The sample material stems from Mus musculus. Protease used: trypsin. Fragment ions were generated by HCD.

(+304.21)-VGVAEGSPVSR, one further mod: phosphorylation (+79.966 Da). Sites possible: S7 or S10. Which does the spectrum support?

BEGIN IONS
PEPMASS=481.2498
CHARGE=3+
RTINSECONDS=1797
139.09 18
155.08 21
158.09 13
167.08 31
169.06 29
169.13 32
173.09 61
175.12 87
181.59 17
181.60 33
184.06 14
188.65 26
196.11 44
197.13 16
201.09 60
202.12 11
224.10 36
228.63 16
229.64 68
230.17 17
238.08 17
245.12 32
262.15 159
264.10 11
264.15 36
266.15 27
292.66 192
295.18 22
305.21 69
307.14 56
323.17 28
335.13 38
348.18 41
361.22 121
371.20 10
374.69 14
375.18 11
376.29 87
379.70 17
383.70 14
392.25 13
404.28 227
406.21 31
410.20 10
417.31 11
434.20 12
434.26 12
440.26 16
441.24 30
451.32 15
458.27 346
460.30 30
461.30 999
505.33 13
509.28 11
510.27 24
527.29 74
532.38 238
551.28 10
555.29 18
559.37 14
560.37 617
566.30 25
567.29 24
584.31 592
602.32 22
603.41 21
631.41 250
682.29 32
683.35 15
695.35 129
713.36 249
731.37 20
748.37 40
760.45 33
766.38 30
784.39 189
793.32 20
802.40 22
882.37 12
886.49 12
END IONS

Looking at y2 at 262.15, y3 at 361.22 and y4 at 458.27, the match is with S7, not with S10. Modified at S7: (+304.21)-VGVAEGS(+79.97)PVSR.

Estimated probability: 99%
Annotation:
158.09: y1-17
169.13: int(PV-28)
173.09: int(AE-28)
175.12: y1
197.13: int(PV)
201.09: int(AE)
229.64: y4^2+
245.12: y2-17
262.15: y2
264.15: y5-98^2+
292.66: y6-98^2+
305.21: cleaved tag
361.22: y3
376.29: a1
404.28: b1
440.26: y4-18
441.24: y4-17
458.27: y4
461.30: b2
527.29: y5-98
532.38: a3
560.37: b3
584.31: y6-98
603.41: a4
631.41: b4
682.29: y6
713.36: y7-98
760.45: b5
784.39: y8-98
793.32: y7-18
882.37: y8
886.49: b7-98